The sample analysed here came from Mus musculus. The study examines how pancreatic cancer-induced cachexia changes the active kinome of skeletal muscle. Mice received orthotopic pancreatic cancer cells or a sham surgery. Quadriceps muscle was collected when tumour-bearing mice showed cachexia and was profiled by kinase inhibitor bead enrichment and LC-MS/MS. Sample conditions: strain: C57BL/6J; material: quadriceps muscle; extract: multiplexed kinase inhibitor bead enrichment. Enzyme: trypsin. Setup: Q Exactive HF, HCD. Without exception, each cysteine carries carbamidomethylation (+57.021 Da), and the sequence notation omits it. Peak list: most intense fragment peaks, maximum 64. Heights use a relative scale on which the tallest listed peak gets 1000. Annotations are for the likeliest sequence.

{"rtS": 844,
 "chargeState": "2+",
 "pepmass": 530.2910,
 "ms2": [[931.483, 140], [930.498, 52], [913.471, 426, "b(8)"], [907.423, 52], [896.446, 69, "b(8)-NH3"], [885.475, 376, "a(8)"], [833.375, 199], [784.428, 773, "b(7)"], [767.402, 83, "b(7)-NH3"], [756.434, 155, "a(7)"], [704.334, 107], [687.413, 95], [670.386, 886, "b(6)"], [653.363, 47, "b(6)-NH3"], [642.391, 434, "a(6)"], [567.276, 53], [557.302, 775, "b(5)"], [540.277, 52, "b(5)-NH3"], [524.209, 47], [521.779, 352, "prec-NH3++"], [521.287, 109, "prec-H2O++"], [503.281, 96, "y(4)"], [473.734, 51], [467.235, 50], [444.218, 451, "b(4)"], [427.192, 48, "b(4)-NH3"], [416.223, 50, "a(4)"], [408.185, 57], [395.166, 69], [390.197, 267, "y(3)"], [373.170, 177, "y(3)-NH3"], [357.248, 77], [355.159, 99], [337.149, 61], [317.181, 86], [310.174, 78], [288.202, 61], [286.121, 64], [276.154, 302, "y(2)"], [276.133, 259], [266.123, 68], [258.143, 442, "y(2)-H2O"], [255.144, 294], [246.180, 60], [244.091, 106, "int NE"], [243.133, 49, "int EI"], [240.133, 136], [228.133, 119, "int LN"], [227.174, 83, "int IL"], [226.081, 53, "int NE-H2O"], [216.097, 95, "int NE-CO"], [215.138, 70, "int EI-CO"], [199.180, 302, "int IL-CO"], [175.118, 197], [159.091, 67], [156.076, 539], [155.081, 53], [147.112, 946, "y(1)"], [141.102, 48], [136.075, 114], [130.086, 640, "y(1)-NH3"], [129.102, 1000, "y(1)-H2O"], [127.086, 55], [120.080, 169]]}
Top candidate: RASEILNEK
Conf.: 99%
Mods: none
Chemical formula: C44H78N14O16
Mass error: -4.3 ppm
Intensity explained: 73%
Cleavages seen: 5 of 8
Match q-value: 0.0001
Protein's organism: Mus musculus